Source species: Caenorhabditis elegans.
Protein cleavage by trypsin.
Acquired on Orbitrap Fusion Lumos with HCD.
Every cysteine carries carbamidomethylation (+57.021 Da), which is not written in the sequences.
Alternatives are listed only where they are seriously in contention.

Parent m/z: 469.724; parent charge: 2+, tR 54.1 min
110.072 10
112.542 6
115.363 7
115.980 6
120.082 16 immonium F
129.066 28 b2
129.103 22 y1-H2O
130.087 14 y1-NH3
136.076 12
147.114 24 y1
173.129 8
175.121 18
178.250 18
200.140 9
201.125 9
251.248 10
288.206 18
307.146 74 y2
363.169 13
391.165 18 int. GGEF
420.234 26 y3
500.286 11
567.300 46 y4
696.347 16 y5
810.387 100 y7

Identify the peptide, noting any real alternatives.
GAGGEFICK
Est. probability: 0.99
Also possible: -

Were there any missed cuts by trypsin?
Missed cleavages: none.